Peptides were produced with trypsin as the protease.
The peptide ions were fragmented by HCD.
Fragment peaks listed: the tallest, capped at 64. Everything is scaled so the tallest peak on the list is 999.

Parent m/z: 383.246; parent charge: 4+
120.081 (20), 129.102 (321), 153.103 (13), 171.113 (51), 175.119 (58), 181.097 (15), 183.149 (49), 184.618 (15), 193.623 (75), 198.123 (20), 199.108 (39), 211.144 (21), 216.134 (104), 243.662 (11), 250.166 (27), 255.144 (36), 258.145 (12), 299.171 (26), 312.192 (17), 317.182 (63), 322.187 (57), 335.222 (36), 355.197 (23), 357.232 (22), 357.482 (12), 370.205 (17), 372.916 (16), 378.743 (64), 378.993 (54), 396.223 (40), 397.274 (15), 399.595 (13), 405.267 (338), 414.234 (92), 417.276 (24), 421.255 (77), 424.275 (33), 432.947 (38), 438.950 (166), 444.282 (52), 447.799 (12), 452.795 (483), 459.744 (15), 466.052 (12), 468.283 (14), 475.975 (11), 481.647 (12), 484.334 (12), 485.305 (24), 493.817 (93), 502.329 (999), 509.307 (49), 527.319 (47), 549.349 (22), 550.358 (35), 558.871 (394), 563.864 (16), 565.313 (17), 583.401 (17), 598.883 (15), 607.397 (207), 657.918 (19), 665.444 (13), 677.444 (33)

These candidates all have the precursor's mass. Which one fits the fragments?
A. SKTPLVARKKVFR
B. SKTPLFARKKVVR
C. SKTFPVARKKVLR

It's A: SKTPLVARKKVFR. b and y ion matches: 20 for A, 14 for B and 8 for C.

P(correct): 0.99
Annotation: 175.119 y1 | 322.187 y2 | 421.255 y3 | 549.349 y4 | 677.444 y5 | 417.276 y6^2 | 452.795 y7^2 | 502.329 y8^2 | 335.222 y8^3 | 558.871 y9^2 | 372.916 y9^3 | 607.397 y10^2 | 405.267 y10^3 | 657.918 y11^2 | 438.950 y11^3 | 481.647 y12^3 | 216.134 b2 | 317.182 b3 | 414.234 b4 | 527.319 b5 | 444.282 y7-17^2 | 493.817 y8-17^2 | 550.358 y9-17^2 | 598.883 y10-17^2 | 198.123 b2-18 | 199.108 b2-17 | 299.171 b3-18 | 396.223 b4-18 | 509.307 b5-18 | 378.743 precursor-18^4 | 378.993 precursor-17^4 | 171.113 internal-VA | 183.149 internal-PL-28 | 211.144 internal-PL | 312.192 internal-TPL | 484.334 internal-ARKK | 665.444 internal-PLVARK | 120.081 Imm-F